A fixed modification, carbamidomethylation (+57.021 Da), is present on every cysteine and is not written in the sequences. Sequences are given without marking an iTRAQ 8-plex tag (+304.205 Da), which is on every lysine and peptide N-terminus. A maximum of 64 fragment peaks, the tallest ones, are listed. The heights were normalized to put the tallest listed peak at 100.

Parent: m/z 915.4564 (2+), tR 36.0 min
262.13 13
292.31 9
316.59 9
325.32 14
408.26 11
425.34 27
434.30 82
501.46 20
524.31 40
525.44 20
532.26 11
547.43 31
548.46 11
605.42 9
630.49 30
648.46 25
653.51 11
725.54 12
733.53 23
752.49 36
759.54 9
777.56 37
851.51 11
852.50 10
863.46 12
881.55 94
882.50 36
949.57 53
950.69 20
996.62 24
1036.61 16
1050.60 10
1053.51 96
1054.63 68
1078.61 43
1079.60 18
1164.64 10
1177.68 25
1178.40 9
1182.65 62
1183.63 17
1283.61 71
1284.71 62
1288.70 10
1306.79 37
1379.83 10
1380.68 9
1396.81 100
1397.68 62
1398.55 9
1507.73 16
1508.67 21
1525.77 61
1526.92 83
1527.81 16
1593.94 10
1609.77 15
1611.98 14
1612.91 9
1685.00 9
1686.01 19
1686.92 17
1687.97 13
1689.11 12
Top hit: EITEGDEVEVYSR (99%)
Modifications: only the fixed ones | Molecular formula: C71[13C]7H124N19[15N]O30 | Calculated mass: 1828.8997 Da | Mass error: -0.8 ppm | Share of listed intensity explained: 72% | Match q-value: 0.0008 | Protein: FMR1 autosomal homolog 2 (Fxr2, A0A8J8YNR6) | Neutral mass: 1828.898 Da | Order taken from the database: S12-R13
Annotated peaks:
262.13  y2+
408.26  y3-NH3+
425.34  y3+
434.30  b1+
524.31  y4+
547.43  b2+
548.46  b2+ isotope
630.49  b3-H2O+
648.46  b3+
653.51  y5+
752.49  y6+
759.54  b4-H2O+
777.56  b4+
863.46  y7-H2O+
881.55  y7+
882.50  y7+ isotope
949.57  b6+
950.69  b6+ isotope
996.62  y8+
1036.61  y9-NH3+
1050.60  a7+
1053.51  y9+
1054.63  y9+ isotope
1078.61  b7+
1079.60  b7+ isotope
1164.64  y10-H2O+
1177.68  b8+
1182.65  y10+
1183.63  y10+ isotope
1283.61  y11+
1284.71  y11+ isotope
1288.70  b9-H2O+
1306.79  b9+
1396.81  y12+
1397.68  y12+ isotope

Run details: This one is from Rattus rattus. Conditions of this sample: material: INS-1E insulinoma cells; strain: INS-1E. Digestion: trypsin. Instrument: LTQ Orbitrap Velos (fragmentation by CID). The fragment scans are low resolution (about ±0.5 m/z).